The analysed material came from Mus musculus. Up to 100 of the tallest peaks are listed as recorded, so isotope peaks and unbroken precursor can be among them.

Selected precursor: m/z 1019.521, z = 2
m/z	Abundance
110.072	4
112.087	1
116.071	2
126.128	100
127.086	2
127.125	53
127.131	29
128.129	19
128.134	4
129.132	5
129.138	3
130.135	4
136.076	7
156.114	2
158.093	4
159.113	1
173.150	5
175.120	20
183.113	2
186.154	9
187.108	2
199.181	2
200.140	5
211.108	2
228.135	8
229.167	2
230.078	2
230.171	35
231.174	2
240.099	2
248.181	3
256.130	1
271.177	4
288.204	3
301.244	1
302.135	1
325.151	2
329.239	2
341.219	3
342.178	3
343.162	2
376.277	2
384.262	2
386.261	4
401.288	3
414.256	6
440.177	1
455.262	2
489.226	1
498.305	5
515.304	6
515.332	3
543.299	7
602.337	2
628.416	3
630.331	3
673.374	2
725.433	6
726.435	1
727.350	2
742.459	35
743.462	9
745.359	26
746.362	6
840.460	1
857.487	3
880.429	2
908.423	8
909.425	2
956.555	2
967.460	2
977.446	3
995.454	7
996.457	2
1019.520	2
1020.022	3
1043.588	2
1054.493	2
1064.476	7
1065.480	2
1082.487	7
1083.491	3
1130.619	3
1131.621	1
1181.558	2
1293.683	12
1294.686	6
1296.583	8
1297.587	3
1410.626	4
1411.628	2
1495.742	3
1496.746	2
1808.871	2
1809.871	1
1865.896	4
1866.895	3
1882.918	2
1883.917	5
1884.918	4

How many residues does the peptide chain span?
It has 16 residues.

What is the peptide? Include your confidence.
(tmt)-PSESN(deam)YSSVDNLNLLR
Estimated probability: 0.99
Runners-up: none found

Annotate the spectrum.
112.09: Imm-R-NH3
126.13: reporter
127.13: reporter
127.13: reporter
128.13: reporter
128.13: reporter
129.13: reporter
129.14: reporter
130.14: reporter
136.08: Imm-Y
158.09: y1-NH3+
159.11: int SV-CO
175.12: y1+
187.11: int SV
200.14: int NL-CO
228.14: int NL
230.08: int DN
230.17: cleaved tag
231.17: cleaved tag 13C
271.18: y2-NH3+
288.20: y2+
302.14: int SVD
341.22: int LNL
342.18: int NLN
343.16: int DNL
384.26: y3-NH3+
386.26: a2+
401.29: y3+
414.26: b2+
455.26: int NLNL
498.31: y4-NH3+
515.30: a3+
515.33: y4+
543.30: b3+
602.34: a4+
628.42: y5+
630.33: b4+
725.43: y6-NH3+
726.44: y6-NH3+ 13C
727.35: b5-H2O+
742.46: y6+
743.46: y6+ 13C
745.36: b5+
746.36: b5+ 13C
840.46: y7-NH3+
857.49: y7+
880.43: a6+
908.42: b6+
909.43: b6+ 13C
956.56: y8+
967.46: a7+
977.45: b7-H2O+
995.45: b7+
996.46: b7+ 13C
1019.52: precursor++
1020.02: precursor++ 13C
1043.59: y9+
1054.49: a8+
1064.48: b8-H2O+
1065.48: b8-H2O+ 13C
1082.49: b8+
1083.49: b8+ 13C
1130.62: y10+
1131.62: y10+ 13C
1181.56: b9+
1293.68: y11+
1294.69: y11+ 13C
1296.58: b10+
1297.59: b10+ 13C
1410.63: b11+
1411.63: b11+ 13C
1495.74: y13+
1496.75: y13+ 13C

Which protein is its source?
Secretogranin-3 (Scg3, P47867), residues 67 to 82.

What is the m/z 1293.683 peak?
m/z 1293.683 is assigned as y11+, that is, the last 11 residues (YSSVDNLNLLR), charge 1+.